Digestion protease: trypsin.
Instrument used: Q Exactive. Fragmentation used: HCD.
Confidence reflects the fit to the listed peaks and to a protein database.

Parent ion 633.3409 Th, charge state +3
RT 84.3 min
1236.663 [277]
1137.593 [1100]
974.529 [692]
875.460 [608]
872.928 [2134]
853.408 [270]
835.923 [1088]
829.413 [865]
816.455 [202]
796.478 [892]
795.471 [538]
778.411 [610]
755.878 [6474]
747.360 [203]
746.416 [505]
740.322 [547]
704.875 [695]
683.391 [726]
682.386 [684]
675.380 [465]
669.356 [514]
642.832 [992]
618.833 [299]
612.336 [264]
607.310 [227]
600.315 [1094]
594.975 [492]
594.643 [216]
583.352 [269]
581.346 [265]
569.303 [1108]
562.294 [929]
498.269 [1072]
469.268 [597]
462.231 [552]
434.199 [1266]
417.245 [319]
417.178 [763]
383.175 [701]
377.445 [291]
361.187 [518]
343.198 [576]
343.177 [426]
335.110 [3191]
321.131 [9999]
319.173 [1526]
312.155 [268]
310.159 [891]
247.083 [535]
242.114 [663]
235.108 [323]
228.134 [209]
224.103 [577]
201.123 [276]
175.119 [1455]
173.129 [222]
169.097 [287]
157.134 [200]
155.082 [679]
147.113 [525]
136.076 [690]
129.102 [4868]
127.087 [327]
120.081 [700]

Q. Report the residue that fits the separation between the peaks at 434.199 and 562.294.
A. gap=128.095; residue=lysine (K); residue mass=128.095

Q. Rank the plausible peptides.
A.
- VKDFATVYVEAIKDSGR - 99%

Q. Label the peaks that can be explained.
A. Imm-F = 120.081 | Imm-Y = 136.076 | y1 = 175.119 | y3 = 319.173 | b3 = 343.198 | y4-NH3 = 417.178 | y4 = 434.199 | y5 = 562.294 | y10^2 = 569.303 | y16^3 = 600.315 | y11^2 = 618.833 | y12^2 = 669.356 | y6 = 675.380 | y13^2 = 704.875 | y7 = 746.416 | y14^2 = 778.411 | y15^2 = 835.923 | y8 = 875.460 | y9 = 974.529 | y10 = 1137.593 | y11 = 1236.663